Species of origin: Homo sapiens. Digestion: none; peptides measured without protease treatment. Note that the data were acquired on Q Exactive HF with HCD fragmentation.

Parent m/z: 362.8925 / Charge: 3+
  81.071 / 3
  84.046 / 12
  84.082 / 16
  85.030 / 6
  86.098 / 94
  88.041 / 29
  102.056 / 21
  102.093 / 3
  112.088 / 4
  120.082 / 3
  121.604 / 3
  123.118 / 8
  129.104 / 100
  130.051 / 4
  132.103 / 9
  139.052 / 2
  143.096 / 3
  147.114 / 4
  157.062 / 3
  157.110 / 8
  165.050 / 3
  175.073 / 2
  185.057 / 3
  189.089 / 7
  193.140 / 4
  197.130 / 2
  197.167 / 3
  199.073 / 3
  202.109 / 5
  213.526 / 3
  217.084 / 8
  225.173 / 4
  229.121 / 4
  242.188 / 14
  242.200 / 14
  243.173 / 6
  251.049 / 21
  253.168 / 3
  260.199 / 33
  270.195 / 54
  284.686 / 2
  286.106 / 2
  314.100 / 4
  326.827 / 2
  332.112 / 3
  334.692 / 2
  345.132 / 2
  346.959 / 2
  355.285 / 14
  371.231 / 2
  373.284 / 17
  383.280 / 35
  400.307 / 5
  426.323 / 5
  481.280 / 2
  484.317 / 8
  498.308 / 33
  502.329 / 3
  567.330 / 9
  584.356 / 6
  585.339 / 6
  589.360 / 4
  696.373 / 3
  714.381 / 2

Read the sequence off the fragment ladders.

Neutral mass 1085.656 Da (precursor m/z 362.8925, 3+).

With water plus a proton (19.018) as the starting point, the y ladder from the C-terminus reads:
y1 132.103: +113.085 = L/I
y2 260.199: +128.096 = K
y3 373.284: +113.085 = L/I
y4 502.329: +129.045 = E
y5 589.360: +87.031 = S
Whole peptide (MH+) minus the last y ion: 497.30 = unidentified residues

b-ion series, N-terminus onward, starting at 1.007 (a proton):
b2 270.195: +269.188 = a gap (could be L/I + R, in either order)
b3 383.280: +113.085 = L/I
b4 498.308: +115.028 = D
b5 585.339: +87.031 = S
b6 714.381: +129.042 = E
Step from the final b ion to the whole peptide (MH+ - H2O): 354.27 = unidentified residues

Result: [269.188 Da]LDSELKL, incomplete where a mass is shown. Mass does not tell L from I, so L stands for either.

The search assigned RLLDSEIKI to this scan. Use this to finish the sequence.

269.188 = RL (calculated 269.185)
Peptide mass: 1085.644 Da (calculated).

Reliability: 0.99
Peaks accounted for:
| m/z | ion |
|---|---|
| 84.05 | imm(E-H2O) |
| 84.08 | imm(K-NH3) |
| 86.10 | imm(L/I) |
| 88.04 | imm(D) |
| 102.06 | imm(E) |
| 112.09 | imm(R-NH3) |
| 132.10 | y1 |
| 189.09 | SE-CO internal |
| 199.07 | SE-H2O internal |
| 217.08 | SE internal |
| 229.12 | LD internal |
| 242.19 | y2-H2O |
| 242.20 | a2 |
| 243.17 | y2-NH3 |
| 253.17 | b2-NH3 |
| 260.20 | y2 |
| 270.20 | b2 |
| 314.10 | DSE-H2O internal |
| 332.11 | DSE internal |
| 355.29 | a3 |
| 371.23 | EIK internal |
| 373.28 | y3 |
| 383.28 | b3 |
| 481.28 | b4-NH3 |
| 484.32 | y4-H2O |
| 498.31 | b4 |
| 502.33 | y4 |
| 567.33 | b5-H2O |
| 585.34 | b5 |
| 589.36 | y5 |
| 696.37 | b6-H2O |
| 714.38 | b6 |